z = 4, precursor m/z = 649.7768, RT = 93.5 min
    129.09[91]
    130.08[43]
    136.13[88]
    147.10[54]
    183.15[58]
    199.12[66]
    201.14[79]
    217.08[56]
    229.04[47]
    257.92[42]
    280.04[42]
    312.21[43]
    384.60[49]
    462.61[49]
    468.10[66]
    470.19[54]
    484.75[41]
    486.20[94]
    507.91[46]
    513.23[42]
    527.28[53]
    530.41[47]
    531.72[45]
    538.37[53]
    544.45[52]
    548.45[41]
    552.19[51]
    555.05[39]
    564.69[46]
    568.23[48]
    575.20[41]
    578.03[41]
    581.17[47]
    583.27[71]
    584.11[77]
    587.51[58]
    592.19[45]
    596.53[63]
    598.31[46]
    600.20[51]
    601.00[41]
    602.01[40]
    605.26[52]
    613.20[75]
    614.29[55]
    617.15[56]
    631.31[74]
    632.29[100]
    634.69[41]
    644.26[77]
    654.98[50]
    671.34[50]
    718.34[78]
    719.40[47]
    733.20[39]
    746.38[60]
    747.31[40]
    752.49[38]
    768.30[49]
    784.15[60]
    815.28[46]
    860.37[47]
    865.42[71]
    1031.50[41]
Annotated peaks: y1 = 147.10, y5 = 583.27, y6 = 746.38, y7 = 860.37, y13++ = 718.34, b2 = 217.08, y1-H2O = 129.09, imm. Y = 136.13
Likeliest peptide: SEDHEWPLS(ph)DSSASQNYDAHLK (prob. 0.70) / SEDHEWPLSDS(ph)SASQNYDAHLK (prob. 0.15) / SEDHEWPLSDSS(ph)ASQNYDAHLK (prob. 0.05)
Protein: Protein SPP41 (SPP41, P38904)

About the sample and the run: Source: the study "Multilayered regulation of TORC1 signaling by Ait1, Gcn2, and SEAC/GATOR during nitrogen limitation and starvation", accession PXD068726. Species of origin: Saccharomyces cerevisiae. Cleaved with trypsin. The experiment used Orbitrap Fusion Lumos as its mass spectrometer. The fragment scans are low resolution (about ±0.5 m/z).